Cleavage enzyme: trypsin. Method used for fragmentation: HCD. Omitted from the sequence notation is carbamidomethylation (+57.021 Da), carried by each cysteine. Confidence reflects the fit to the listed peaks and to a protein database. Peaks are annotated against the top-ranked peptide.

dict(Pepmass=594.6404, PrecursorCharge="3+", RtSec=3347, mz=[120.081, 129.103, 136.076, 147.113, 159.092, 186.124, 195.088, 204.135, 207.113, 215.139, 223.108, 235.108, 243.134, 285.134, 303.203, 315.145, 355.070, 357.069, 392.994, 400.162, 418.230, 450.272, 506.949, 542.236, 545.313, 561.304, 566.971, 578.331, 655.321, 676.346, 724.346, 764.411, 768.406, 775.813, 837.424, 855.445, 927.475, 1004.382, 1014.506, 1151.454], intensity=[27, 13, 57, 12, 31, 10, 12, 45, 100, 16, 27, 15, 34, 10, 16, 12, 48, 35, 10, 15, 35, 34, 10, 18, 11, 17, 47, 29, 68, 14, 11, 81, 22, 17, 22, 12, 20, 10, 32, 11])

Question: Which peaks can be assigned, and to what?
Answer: 120.081 is immonium F, 129.103 is y_1-H2O, 136.076 is immonium Y, 147.113 is y_1, 159.092 is immonium W, 186.124 is y_2-H2O, 195.088 is b_2, 204.135 is y_2, 215.139 is internal-EL-CO, 243.134 is internal-EL, 285.134 is internal-HF, 303.203 is y_3, 315.145 is internal-WQ, 450.272 is y_4, 542.236 is b_5, 561.304 is y_5-NH3, 578.331 is y_5, 655.321 is b_6, 764.411 is y_6, 768.406 is b_7, 837.424 is b_8-H2O, 855.445 is b_8, 927.475 is y_7, 1014.506 is y_8

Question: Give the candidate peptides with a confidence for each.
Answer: GHFAELLSYWQFVGK (prob. 99%)